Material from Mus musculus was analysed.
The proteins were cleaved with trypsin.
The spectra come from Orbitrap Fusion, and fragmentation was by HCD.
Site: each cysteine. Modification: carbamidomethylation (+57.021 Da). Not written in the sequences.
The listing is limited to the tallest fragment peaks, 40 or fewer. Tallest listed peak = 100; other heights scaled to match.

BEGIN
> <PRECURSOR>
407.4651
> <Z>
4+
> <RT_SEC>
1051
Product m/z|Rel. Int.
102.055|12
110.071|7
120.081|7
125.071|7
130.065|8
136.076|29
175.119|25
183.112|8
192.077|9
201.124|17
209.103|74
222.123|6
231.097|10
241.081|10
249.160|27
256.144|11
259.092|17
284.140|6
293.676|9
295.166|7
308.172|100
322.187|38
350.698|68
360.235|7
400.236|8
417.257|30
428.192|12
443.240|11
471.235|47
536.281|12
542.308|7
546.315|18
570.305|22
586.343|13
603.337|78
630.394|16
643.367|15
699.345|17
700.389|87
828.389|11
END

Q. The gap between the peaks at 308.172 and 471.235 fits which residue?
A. Measured gap 163.063 versus residue mass 163.063: a match to tyrosine (Y).

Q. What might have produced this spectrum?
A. AHVYVEEVPWK[+114.0429]R
Estimated confidence: 99%

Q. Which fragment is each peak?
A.
- 175.12: y1
- 417.26: y2
- 603.34: y3
- 700.39: y4
- 350.70: y4^2
- 400.24: y5^2
- 209.10: b2
- 308.17: b3
- 471.24: b4
- 570.31: b5
- 699.35: b6
- 828.39: b7
- 443.24: a4
- 542.31: a5
- 231.10: internal EE-CO
- 241.08: internal EE-H2O
- 256.14: internal PW-CO
- 259.09: internal EE
- 284.14: internal PW
- 102.06: imm E
- 110.07: imm H
- 136.08: imm Y